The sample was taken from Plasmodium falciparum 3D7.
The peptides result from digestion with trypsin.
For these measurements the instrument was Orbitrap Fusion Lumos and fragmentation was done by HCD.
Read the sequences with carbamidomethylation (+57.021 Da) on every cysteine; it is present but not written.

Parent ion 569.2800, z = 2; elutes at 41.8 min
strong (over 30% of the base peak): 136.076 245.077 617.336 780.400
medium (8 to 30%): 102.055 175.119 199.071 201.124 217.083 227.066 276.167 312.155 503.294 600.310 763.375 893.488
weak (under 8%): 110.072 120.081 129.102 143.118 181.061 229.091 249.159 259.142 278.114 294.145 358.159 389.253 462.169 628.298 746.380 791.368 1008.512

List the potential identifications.
- EDIYNNLTR (confident, 99%)

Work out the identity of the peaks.
ion	m/z
a1	102.055
imm. Y	136.076
y1	175.119
a2	217.083
b2-H2O	227.066
NN internal	229.091
b2	245.077
y2-NH3	259.142
y2	276.167
YN internal	278.114
b3	358.159
y3	389.253
y4	503.294
y5-NH3	600.310
y5	617.336
y6-NH3	763.375
y6	780.400
y7	893.488
y8	1008.512

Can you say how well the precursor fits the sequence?
The m/z should be 569.2804 in theory, so the error is -0.7 ppm.

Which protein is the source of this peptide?
Serine-repeat antigen protein 6 (SERA6, Q9TY96), residues 444 to 452.

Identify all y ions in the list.
y1, y2, y3, y4, y5, y6, y7 and y8.